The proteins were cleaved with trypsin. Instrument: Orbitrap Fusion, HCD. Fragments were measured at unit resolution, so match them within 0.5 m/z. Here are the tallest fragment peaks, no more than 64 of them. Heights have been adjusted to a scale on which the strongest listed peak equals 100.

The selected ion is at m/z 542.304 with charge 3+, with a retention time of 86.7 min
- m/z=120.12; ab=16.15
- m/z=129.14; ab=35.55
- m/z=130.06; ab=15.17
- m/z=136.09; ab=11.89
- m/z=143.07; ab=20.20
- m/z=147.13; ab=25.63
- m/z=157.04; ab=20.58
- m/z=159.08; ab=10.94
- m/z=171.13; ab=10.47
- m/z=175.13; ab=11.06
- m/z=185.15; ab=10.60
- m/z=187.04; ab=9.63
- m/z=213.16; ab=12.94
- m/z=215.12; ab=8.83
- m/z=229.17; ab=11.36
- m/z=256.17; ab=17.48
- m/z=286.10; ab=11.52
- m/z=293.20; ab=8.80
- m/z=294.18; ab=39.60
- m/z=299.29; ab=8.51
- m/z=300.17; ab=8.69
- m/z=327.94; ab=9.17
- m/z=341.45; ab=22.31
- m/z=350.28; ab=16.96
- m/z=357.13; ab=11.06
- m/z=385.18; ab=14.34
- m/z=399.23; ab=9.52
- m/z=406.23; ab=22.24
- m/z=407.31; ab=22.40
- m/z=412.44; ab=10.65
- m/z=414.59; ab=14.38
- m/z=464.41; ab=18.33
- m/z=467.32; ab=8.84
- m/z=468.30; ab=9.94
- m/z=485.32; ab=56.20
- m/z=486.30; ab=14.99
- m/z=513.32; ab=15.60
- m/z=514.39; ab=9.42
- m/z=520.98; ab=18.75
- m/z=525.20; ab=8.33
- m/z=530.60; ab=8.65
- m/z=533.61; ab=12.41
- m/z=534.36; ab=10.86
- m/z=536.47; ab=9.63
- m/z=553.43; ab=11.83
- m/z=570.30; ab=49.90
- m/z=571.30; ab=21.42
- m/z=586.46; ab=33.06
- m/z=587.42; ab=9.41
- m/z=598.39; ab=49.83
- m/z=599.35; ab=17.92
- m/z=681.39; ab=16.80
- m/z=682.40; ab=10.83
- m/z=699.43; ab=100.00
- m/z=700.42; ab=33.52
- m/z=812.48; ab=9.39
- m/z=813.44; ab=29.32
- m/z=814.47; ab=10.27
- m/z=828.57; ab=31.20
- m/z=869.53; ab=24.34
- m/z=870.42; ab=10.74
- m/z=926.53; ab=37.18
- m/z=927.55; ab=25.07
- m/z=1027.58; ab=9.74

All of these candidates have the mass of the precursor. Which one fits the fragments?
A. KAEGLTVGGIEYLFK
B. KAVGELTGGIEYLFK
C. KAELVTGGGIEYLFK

KAVGELTGGIEYLFK, listed as B. Matches (b and y ions) = 13 for A, 16 for B and 11 for C.

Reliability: very high
Annotated peaks:
y(1) 147.13
y(2) 294.18
y(3) 407.31
y(4) 570.30
y(6) 812.48
y(7) 869.53
y(9) 1027.58
b(3) 299.29
b(5) 485.32
b(6) 598.39
b(9) 813.44
y(1)-H2O 129.14
b(5)-H2O 467.32
b(5)-NH3 468.30
b(7)^2+ or y(5)^2+ 350.28
y(5)-H2O or b(7)-H2O 681.39
y(5) or b(7) 699.43
y(8) or b(10) 926.53
precursor-H2O^3+ 536.47
immonium F 120.12
immonium Y 136.09
b(5) 13C 486.30
y(4) 13C 571.30
b(6) 13C 599.35
b(9) 13C 814.47
y(7) 13C 870.42